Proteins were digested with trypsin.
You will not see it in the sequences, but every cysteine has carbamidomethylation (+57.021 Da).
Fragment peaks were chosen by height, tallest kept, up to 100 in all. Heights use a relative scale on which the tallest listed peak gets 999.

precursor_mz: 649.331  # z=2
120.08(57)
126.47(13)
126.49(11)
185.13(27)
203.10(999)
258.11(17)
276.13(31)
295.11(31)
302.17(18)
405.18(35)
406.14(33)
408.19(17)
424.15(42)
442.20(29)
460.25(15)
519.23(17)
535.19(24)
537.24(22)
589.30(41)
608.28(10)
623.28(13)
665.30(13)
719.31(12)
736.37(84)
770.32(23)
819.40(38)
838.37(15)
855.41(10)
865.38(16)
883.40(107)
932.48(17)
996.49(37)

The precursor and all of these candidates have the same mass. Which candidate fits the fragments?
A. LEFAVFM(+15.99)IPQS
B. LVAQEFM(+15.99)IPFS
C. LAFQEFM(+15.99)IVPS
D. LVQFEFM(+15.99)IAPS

Result: C, LAFQEFM(+15.99)IVPS.

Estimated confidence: 99%
Ions assigned: imm. F at 120.08 | b2 at 185.13 | y2 at 203.10 | int(QE) at 258.11 | int(FQ) at 276.13 | int(FM(+15.99)) at 295.11 | y3 at 302.17 | int(FQE) at 405.18 | int(EFM(+15.99)-H2O) at 406.14 | int(FM(+15.99)I) at 408.19 | int(EFM(+15.99)) at 424.15 | b4 at 460.25 | int(EFM(+15.99)I) at 537.24 | b5 at 589.30 | b6 at 736.37 | b7-CH4SO at 819.40 | a7 at 855.41 | b7 at 883.40 | b8 at 996.49